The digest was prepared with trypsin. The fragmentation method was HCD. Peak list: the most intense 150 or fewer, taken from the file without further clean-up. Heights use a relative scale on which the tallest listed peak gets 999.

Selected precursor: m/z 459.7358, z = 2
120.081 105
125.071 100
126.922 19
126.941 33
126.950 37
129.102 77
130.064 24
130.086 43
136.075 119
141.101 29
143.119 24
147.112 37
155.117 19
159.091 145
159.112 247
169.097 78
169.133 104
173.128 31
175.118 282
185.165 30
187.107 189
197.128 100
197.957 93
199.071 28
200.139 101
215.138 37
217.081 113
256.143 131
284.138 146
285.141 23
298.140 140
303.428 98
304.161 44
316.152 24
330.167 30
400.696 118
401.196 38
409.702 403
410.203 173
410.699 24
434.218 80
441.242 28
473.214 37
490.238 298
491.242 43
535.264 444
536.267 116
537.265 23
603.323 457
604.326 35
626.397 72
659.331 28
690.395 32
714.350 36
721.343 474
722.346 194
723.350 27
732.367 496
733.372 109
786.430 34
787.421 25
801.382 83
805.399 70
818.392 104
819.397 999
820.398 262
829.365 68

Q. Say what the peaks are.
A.
y1 +R	175.118
y2 +E	304.161
y3 +W	490.238
y4 +L	603.323
y5 +E	732.367
y6 +S	819.397
b2 +VS	187.107
b3 +E	316.152
y3-NH3	473.214
y5-H2O	714.350
y6-H2O	801.382
b2-H2O	169.097
b3-H2O	298.140
a2	159.112
internal SE-H2O	199.071
internal SE	217.081
internal SEL	330.167
imm(W)	159.091
y3 iso1	491.242
y4 iso1	604.326
y5 iso1	733.372
y6 iso1	820.398

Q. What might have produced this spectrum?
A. VSELWER
Estimated confidence: 99%
Could also be: none

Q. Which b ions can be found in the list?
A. b2 and b3.

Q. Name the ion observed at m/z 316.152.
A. The ion observed at m/z 316.152 is b3. It represents the first 3 residues (VSE), charge 1+.

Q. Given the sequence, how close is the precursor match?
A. Since the calculated m/z is 459.7376, the error works out to -4.0 ppm.